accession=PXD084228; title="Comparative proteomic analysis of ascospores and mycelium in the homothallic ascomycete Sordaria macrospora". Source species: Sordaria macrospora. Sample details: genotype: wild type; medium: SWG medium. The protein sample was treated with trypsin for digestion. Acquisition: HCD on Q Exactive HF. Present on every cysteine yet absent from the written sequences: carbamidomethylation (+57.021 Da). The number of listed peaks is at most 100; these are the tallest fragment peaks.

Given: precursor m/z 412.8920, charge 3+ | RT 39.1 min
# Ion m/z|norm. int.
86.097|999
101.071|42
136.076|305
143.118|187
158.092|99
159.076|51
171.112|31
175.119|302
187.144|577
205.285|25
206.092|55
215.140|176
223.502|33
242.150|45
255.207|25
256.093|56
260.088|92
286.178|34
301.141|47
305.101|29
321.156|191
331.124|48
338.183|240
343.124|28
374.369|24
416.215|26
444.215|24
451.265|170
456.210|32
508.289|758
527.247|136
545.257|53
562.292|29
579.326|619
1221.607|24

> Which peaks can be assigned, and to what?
{"Imm-L/I": 86.097, "Imm-Y": 136.076, "internal-GI-CO": 143.118, "y1-NH3": 158.092, "internal-AS": 159.076, "internal-GI": 171.112, "y1": 175.119, "a2": 187.144, "b2": 215.140, "internal-GIA": 242.150, "internal-SDG": 260.088, "b3": 286.178, "y2-NH3": 321.156, "internal-ASDG": 331.124, "y2": 338.183, "y3": 451.265, "y4": 508.289, "b6-H2O": 527.247, "b6": 545.257, "y5": 579.326}

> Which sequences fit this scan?
TIASDGIAGLYR, 99%

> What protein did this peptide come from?
ADP/ATP translocase (SMACR_08176, A0A8S8ZKH8), residues 171 to 182.